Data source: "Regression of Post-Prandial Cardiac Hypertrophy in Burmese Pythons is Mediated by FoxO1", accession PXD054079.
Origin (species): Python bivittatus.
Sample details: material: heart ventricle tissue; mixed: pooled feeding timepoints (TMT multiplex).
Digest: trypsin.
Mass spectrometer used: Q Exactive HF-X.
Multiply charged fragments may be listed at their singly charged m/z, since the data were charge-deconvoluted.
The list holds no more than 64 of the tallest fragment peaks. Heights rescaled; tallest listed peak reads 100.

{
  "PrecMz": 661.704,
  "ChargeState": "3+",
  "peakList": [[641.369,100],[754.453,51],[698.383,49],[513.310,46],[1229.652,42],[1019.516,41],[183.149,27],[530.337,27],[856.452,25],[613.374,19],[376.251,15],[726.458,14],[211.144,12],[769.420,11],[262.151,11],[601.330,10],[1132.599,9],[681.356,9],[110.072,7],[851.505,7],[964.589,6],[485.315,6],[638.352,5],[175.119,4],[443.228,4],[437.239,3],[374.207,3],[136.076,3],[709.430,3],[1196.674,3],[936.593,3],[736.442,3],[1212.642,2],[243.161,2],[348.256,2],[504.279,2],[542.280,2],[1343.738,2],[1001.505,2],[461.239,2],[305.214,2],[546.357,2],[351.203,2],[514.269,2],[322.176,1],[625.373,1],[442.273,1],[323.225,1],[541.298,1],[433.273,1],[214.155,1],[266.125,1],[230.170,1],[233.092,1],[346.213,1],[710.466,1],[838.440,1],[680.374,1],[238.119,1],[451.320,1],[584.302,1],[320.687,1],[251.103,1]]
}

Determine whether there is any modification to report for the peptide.
Affirmative: a TMTpro tag on the N-terminus.

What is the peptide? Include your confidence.
[TMTpro]-AHQLPIYSAPPLESR
Probability correct: 0.99
Not ruled out: nothing close

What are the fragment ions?
mz,ion
110.072,imm(H)
136.076,imm(Y)
175.119,y1
183.149,internal-LP-CO
211.144,internal-LP
233.092,internal-YS-H2O
251.103,internal-YS
262.151,y2
266.125,internal-HQ
305.214,tag ion
348.256,a1
374.207,internal-PIY
376.251,b1
437.239,internal-PPLE
461.239,internal-PIYS
485.315,a2
504.279,y4
513.310,b2
584.302,y5-NH3
601.330,y5
613.374,a3
641.369,b3
680.374,y6-H2O
681.356,y6-NH3
698.383,y6
726.458,a4
736.442,b4-H2O
754.453,b4
769.420,y7
838.440,y8-H2O
851.505,b5
856.452,y8
936.593,a6
964.589,b6
1001.505,y9-H2O
1019.516,y9
1132.599,y10
1196.674,b8-H2O
1229.652,y11